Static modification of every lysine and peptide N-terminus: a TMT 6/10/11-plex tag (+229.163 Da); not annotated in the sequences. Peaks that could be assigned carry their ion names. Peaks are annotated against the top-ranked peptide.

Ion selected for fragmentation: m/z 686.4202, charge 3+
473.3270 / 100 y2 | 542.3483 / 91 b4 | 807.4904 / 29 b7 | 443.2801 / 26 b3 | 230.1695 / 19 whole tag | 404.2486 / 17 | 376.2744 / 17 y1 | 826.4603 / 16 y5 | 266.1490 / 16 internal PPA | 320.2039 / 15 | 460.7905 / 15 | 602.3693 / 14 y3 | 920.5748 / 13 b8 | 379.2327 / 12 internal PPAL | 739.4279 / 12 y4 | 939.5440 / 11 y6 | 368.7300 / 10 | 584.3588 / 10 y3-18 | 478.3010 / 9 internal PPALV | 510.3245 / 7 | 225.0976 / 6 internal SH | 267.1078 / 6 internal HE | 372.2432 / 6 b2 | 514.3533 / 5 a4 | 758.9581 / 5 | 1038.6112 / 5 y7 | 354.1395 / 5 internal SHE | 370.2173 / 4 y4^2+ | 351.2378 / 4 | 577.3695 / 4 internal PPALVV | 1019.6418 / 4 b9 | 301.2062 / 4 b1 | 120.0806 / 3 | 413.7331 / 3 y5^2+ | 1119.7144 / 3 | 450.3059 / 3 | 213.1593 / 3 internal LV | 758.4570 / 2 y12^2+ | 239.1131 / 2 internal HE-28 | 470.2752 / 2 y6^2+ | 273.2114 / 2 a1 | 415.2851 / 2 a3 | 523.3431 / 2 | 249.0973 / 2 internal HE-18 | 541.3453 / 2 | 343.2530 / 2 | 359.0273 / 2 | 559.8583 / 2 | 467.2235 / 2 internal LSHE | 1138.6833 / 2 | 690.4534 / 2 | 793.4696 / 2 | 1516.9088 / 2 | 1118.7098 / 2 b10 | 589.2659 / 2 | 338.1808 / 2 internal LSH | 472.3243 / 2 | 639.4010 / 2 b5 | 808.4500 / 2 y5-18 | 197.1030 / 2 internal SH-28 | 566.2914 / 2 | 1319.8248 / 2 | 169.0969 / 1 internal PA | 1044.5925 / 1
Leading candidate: AAAVPPALVVLSHEPK - confident
Molecular formula: C90[13C]8H163N21[15N]2O24
Monoisotopic mass: 2056.2450 Da
Error: -3.0 ppm
Matched intensity: 82%
Bonds covered: 14 of 15
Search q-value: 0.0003
Protein match: Granny smith, isoform F (grsm, A0A0C4FEI8)
Residues: 375-390

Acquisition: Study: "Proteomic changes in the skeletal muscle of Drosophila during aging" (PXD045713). Derived from Drosophila melanogaster. Experimental condition: run type: fraction series; strain: w1118; material: thorax (skeletal muscle), male; mixed conditions: age 1 week and 8 weeks; fraction: 4. Protein cleavage by trypsin. Acquisition details: instrument Orbitrap Fusion, fragmentation HCD.